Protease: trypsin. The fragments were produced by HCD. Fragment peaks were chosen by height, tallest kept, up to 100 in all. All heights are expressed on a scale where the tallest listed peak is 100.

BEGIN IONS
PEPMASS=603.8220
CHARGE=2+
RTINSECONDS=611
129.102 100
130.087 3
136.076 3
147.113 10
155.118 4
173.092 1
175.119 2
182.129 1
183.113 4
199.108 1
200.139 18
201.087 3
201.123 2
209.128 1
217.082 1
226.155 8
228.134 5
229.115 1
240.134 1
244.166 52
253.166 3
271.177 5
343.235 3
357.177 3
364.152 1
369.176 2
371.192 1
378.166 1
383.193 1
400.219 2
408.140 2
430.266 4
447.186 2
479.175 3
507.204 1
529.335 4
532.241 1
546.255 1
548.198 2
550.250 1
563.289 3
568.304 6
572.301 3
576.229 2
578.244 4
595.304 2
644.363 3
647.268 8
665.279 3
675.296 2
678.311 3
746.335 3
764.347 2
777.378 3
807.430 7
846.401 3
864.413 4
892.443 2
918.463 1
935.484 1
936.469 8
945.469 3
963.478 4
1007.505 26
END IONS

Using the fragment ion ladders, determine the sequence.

Precursor m/z = 603.8220, charge = 2+, neutral mass = 1205.629 Da.

y-ion ladder, read starting at the C-terminus, from H2O plus a proton (19.018):
y1 147.113: +128.095 = K
y2 244.166: +97.053 = P
y3 343.235: +99.069 = V
y4 430.266: +87.031 = S
y5 529.335: +99.069 = V
y6 644.363: +115.028 = D
y7 807.430: +163.067 = Y
y8 936.469: +129.039 = E
y9 1007.505: +71.036 = A
Subtract the last y ion from the whole peptide (MH+): 199.13 = a gap consistent with A + K

b ions: N-terminus first, starting mass one proton (1.007):
b2 200.139: +199.132 = a gap consistent with A + K
b3 271.177: +71.038 = A
b4 400.219: +129.042 = E
b5 563.289: +163.070 = Y
b6 678.311: +115.022 = D
b7 777.378: +99.067 = V
b8 864.413: +87.035 = S
b9 963.478: +99.065 = V
The whole peptide (MH+ - H2O) lies 225.15 above the last b ion, matching a gap consistent with K + P

These singly charged ions give only part of the sequence: <gap 199.132>AEYDVSVPK.

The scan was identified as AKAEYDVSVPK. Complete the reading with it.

- AK: calculated 199.132, observed 199.132
The whole peptide comes to 1205.629 Da, against 1205.629 measured.

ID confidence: 99%
Interpreted peaks:
* 129.102 = y1-H2O
* 244.166 = y2
* 1007.505 = y9
* 200.139 = b2
* 147.113 = y1
* 936.469 = y8
* 226.155 = y2-H2O
* 807.430 = y7
* 568.304 = y10++
* 271.177 = b3
* 963.478 = b9
* 183.113 = b2-NH3
* 864.413 = b8
* 430.266 = y4
* 529.335 = y5
* 479.175 = internal AEYD
* 846.401 = b8-H2O
* 343.235 = y3
* 563.289 = b5
* 644.363 = y6
* 201.087 = internal AE
* 777.378 = b7
* 253.166 = b3-H2O
* 136.076 = imm Y
* 678.311 = b6
* 130.087 = y1-NH3
* 945.469 = b9-H2O
* 400.219 = b4
* 408.140 = internal EYD
* 595.304 = p-NH3++
* 918.463 = y8-H2O
* 546.255 = b5-NH3
* 378.166 = internal YDV
* 182.129 = b2-H2O
* 935.484 = a9
* 383.193 = b4-NH3
* 173.092 = internal AE-CO
* 364.152 = internal AEY